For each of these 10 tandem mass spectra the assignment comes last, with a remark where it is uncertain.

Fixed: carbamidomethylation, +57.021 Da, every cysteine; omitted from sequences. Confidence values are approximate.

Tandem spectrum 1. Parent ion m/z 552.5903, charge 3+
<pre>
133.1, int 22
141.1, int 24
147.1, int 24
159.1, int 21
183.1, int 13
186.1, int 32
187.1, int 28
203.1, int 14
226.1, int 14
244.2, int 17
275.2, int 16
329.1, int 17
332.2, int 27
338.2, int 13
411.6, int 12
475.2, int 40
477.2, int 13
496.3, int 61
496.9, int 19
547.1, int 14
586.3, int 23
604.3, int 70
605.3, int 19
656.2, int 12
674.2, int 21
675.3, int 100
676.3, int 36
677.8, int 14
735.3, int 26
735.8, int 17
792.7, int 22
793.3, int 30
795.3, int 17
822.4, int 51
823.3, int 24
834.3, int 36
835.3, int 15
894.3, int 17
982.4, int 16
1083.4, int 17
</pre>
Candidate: ADDKE[Methyl]TCFAEE[Methyl]GKK
ID confidence: 0.70
Could also be: ADDK[Methyl]ETCFAEE[Methyl]GKK (0.10); ADD[Methyl]KETCFAEE[Methyl]GKK (0.05); something unlisted (0.15)
The doubt is over which residue is modified.
Peak annotations (first sequence):
m/z 147.1: y1
m/z 159.1: a2
m/z 275.2: y2
m/z 332.2: y3
m/z 338.2: y6^2 or b6^2
m/z 411.6: y7^2
m/z 475.2: y4
m/z 586.3: y5-18
m/z 604.3: y5
m/z 605.3: y5 M+1
m/z 656.2: b6-18
m/z 674.2: b6
m/z 675.3: y6
m/z 676.3: y6 M+1
m/z 677.8: y11^2
m/z 735.3: y12^2
m/z 793.3: y13^2
m/z 822.4: y7
m/z 823.3: y7 M+1
m/z 834.3: b7
m/z 835.3: b7 M+1
m/z 982.4: y8
m/z 1083.4: y9

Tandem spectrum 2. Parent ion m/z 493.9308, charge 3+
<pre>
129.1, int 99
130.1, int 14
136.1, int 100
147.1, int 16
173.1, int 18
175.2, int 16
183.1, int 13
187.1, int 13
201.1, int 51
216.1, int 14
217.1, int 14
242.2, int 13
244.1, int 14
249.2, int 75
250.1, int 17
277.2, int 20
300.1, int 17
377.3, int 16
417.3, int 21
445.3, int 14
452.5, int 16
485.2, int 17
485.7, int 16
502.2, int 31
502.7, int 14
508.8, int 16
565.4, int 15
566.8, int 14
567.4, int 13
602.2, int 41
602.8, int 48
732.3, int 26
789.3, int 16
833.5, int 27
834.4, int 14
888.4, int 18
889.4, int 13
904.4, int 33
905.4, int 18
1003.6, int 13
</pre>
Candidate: none found

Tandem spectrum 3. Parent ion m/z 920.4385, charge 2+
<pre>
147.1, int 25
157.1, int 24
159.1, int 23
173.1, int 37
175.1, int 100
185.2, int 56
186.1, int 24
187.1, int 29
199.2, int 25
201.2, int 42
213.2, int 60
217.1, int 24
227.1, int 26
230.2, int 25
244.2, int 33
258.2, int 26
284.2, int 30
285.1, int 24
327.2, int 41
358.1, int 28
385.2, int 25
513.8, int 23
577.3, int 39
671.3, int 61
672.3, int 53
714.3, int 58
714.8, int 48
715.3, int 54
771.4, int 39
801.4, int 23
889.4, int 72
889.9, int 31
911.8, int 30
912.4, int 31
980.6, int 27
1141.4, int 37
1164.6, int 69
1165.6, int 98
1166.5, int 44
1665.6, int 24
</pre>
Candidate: VLAEMRE[Methyl]QYEAMAER
ID confidence: 0.20
Could also be: VLAEMREQYE[Methyl]AMAER (0.10); something unlisted (0.70)
The doubt is over which residue is modified.
Peak annotations (first sequence):
m/z 157.1: y1-18
m/z 175.1: y1
m/z 185.2: a2
m/z 213.2: b2
m/z 284.2: b3
m/z 358.1: y3-17
m/z 385.2: a4
m/z 577.3: y5
m/z 714.3: y11^2
m/z 912.4: precursor-17^2
m/z 1665.6: b14

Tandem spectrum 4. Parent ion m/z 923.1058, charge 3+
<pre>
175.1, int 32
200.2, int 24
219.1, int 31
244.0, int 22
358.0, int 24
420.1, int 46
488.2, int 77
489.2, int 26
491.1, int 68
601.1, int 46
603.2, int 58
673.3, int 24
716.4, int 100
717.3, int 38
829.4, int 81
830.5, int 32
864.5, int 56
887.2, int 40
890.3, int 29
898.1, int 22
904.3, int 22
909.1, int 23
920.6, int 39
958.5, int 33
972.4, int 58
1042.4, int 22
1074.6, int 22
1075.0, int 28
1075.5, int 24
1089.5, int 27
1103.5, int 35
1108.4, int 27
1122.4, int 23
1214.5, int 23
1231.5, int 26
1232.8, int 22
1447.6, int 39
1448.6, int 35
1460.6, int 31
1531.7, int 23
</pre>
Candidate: SRELDECFAQANDQME[Methyl]ILDSLIR
ID confidence: 0.80
Could also be: something unlisted (0.20)
Peak annotations:
m/z 175.1: y1
m/z 244.0: b2
m/z 488.2: y4
m/z 489.2: y4 M+1
m/z 601.1: b5
m/z 603.2: y5
m/z 716.4: y6
m/z 717.3: y6 M+1
m/z 829.4: y7
m/z 890.3: b7
m/z 898.1: b15^2
m/z 972.4: y8
m/z 1075.0: y18-18^2
m/z 1103.5: y9
m/z 1108.4: b9
m/z 1214.5: y10-17
m/z 1231.5: y10 or b21-18^2
m/z 1460.6: y12
m/z 1531.7: y13

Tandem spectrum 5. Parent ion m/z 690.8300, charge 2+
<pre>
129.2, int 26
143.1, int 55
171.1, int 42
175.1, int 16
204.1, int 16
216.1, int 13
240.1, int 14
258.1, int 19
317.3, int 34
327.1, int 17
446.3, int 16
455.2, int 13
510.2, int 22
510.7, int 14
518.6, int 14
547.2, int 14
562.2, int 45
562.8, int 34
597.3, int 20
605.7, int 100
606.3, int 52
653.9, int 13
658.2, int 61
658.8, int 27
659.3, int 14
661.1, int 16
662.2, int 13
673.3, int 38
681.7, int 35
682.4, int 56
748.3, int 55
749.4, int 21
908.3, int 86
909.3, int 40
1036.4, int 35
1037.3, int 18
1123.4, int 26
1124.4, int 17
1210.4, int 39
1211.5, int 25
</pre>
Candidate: GLSSQCSNTEK[Methyl]R
ID confidence: 0.55
Could also be: GLSSQCSNTE[Methyl]KR (0.35)
The doubt is over which residue is modified.
Peak annotations (first sequence):
m/z 143.1: a2
m/z 171.1: b2
m/z 175.1: y1
m/z 240.1: b3-18
m/z 258.1: b3
m/z 317.3: y2
m/z 327.1: b4-18
m/z 446.3: y3
m/z 455.2: b5-18
m/z 518.6: y8^2
m/z 547.2: y4
m/z 562.2: y9^2
m/z 605.7: y10^2
m/z 661.1: y5
m/z 681.7: precursor-18^2
m/z 748.3: y6
m/z 749.4: y6 M+1
m/z 908.3: y7
m/z 909.3: y7 M+1
m/z 1036.4: y8
m/z 1037.3: y8 M+1
m/z 1123.4: y9
m/z 1124.4: y9 M+1
m/z 1210.4: y10
m/z 1211.5: y10 M+1

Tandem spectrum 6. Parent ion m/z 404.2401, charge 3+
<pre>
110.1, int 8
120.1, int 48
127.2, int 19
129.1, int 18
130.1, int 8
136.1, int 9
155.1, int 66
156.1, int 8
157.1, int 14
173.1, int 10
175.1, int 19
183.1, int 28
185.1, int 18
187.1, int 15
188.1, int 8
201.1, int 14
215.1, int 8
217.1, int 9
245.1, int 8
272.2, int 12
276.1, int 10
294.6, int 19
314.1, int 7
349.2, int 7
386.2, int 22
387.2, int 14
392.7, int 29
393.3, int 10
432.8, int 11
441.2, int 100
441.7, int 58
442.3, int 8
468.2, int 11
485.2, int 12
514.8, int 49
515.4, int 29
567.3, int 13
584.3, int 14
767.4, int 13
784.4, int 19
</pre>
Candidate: Q[Deamidated]AARRLELPR
ID confidence: 0.50
Could also be: something unlisted (0.50)
Peak annotations:
m/z 157.1: y1-18
m/z 173.1: a2
m/z 175.1: y1
m/z 183.1: b2-18
m/z 201.1: b2
m/z 215.1: b4^2
m/z 272.2: y2 or b3
m/z 349.2: b6^2
m/z 392.7: y6^2
m/z 567.3: b5-17
m/z 584.3: b5

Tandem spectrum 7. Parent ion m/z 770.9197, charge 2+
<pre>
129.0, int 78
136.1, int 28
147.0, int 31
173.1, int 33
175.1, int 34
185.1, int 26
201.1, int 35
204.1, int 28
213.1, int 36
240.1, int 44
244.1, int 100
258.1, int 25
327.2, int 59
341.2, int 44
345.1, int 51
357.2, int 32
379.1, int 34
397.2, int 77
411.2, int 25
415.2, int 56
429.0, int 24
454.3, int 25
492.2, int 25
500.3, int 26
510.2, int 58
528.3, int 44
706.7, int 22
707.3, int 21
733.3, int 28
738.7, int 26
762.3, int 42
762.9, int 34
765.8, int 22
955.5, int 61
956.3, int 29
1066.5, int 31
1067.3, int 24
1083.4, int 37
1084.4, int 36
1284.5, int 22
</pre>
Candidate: GSISIQTEE[Methyl]KIHGK
ID confidence: 0.55
Could also be: GSISIQTE[Methyl]EKIHGK (0.25); GSISIQTEEK[Methyl]IHGK (0.05)
The doubt is over which residue is modified.
Peak annotations (first sequence):
m/z 129.0: y1-18
m/z 147.0: y1
m/z 204.1: y2
m/z 240.1: b3-18
m/z 258.1: b3
m/z 327.2: b4-18
m/z 341.2: y3
m/z 345.1: b4
m/z 454.3: y4
m/z 707.3: y6-18
m/z 733.3: y13-18^2
m/z 762.9: precursor-17^2
m/z 955.5: y8
m/z 956.3: y8 M+1
m/z 1083.4: y9

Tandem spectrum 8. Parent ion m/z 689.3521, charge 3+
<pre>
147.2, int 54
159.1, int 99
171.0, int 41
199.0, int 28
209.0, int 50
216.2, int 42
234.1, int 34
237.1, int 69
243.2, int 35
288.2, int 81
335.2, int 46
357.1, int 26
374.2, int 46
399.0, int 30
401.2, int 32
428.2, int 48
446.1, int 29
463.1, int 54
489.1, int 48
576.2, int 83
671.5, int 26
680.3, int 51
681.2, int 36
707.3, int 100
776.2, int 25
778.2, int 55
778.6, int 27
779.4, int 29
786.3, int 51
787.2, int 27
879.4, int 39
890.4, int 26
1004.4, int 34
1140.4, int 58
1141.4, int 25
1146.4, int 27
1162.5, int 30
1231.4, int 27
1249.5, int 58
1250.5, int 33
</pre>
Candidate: SAELNKE[Methyl]VSTNTAMIQTSK
ID confidence: 0.80
Could also be: SAELNK[Methyl]EVSTNTAMIQTSK (0.10)
The doubt is over which residue is modified.
Peak annotations (first sequence):
m/z 147.2: y1
m/z 159.1: b2
m/z 234.1: y2
m/z 288.2: b3
m/z 335.2: y3
m/z 401.2: b4
m/z 446.1: y4-17
m/z 463.1: y4
m/z 576.2: y5
m/z 671.5: b13-18^2
m/z 680.3: b13^2
m/z 707.3: y6
m/z 776.2: y14^2
m/z 778.2: y7
m/z 786.3: b7
m/z 787.2: b7 M+1
m/z 879.4: y8
m/z 890.4: y16^2

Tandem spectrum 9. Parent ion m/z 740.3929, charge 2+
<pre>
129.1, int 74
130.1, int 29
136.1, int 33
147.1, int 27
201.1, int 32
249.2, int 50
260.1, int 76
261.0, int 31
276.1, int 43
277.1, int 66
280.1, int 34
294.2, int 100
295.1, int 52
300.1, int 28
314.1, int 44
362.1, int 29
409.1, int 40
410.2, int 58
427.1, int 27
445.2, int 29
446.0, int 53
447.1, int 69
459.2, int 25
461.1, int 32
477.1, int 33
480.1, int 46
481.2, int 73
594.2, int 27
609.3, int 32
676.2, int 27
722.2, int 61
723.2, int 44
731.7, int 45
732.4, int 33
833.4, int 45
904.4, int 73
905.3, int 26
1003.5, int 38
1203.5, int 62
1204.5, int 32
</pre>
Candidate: YLAEVATGDDKK[Methyl]R
ID confidence: 0.40
Could also be: YLAEVATGDDK[Methyl]KR (0.25); YLAEVATGDDKKR[Methyl] (0.20); something unlisted (0.15)
The doubt is over which residue is modified.
Peak annotations (first sequence):
m/z 249.2: a2
m/z 277.1: b2
m/z 300.1: y2-17
m/z 427.1: y3-18
m/z 445.2: y3
m/z 459.2: b4-18
m/z 477.1: b4
m/z 731.7: precursor-18^2
m/z 732.4: y6
m/z 833.4: y7
m/z 904.4: y8
m/z 905.3: y8 M+1
m/z 1003.5: y9
m/z 1203.5: y11
m/z 1204.5: y11 M+1

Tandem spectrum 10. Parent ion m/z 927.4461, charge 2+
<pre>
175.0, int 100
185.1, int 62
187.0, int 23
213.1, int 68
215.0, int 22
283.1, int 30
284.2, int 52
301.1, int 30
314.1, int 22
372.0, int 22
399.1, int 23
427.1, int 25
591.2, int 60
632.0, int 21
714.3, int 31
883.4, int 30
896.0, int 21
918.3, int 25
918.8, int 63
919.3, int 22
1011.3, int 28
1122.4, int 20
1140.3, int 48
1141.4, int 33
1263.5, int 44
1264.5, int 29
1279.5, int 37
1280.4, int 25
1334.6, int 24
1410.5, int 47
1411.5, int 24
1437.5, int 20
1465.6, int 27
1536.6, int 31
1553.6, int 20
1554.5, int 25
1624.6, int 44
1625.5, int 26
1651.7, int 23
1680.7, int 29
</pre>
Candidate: VLAE[Methyl]MREQYEAMAE[Methyl]R
ID confidence: 0.85
Could also be: something unlisted (0.15)
Peak annotations:
m/z 175.0: y1
m/z 185.1: a2
m/z 213.1: b2
m/z 284.2: b3
m/z 372.0: y3-17
m/z 399.1: a4
m/z 427.1: b4
m/z 591.2: y5
m/z 714.3: b6
m/z 883.4: y7
m/z 918.8: precursor-18^2
m/z 1011.3: y8
m/z 1122.4: y9-18
m/z 1140.3: y9
m/z 1141.4: y9 M+1
m/z 1263.5: b10
m/z 1264.5: b10 M+1
m/z 1279.5: y10-17
m/z 1280.4: y10-17 M+1
m/z 1334.6: b11
m/z 1437.5: a12
m/z 1465.6: b12
m/z 1536.6: b13
m/z 1553.6: y12-17
m/z 1624.6: y13-17
m/z 1625.5: y13-17 M+1
m/z 1651.7: a14

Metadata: Taxonomy: Homo sapiens. The enzyme used for digestion was trypsin. Low-resolution MS/MS; allow 0.5 m/z on fragment masses.